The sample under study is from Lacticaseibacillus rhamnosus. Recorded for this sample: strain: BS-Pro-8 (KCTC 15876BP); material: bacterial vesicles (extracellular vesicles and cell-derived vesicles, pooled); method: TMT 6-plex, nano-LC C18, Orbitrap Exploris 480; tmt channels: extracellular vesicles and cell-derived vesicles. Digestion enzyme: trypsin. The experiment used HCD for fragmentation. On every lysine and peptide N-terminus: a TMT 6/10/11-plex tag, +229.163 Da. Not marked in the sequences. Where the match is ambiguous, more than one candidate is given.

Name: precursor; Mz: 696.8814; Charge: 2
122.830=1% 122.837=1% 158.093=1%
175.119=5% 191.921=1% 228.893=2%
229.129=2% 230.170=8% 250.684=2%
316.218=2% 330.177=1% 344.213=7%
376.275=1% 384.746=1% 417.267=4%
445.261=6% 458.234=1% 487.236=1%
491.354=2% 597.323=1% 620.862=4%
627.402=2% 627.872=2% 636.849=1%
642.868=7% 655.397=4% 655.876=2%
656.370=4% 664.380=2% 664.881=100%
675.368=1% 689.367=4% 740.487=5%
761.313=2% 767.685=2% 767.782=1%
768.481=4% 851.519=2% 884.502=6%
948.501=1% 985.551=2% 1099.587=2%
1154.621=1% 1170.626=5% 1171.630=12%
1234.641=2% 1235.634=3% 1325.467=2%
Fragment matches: 175.119 is y1+ +R, 948.501 is y8+, 344.213 is b1+ +N, 445.261 is b2+ +T, 655.397 is b4+ +PI, 768.481 is b5+ +I, 158.093 is y1-NH3+, 229.129 is y2-NH3+, 330.177 is y3-NH3+, 884.502 is y8-CH4SO+, 985.551 is y9-CH4SO+, 851.519 is b6-CH4SO+, 316.218 is a1+, 417.267 is a2+, 627.402 is a4+, 740.487 is a5+, 664.881 is p-CH4SO++, 230.170 is cleaved tag
Putative peptide: NTPIIM(ox)MTAR [tentative]; alternatively NTPIIMM(ox)TAR [tentative]
The peaks do not settle the modification site.
Protein: DNA-binding response regulator (BWR10_08155, A0A0D6UEB0); Species: Lacticaseibacillus rhamnosus; Observed mass: 1391.748 Da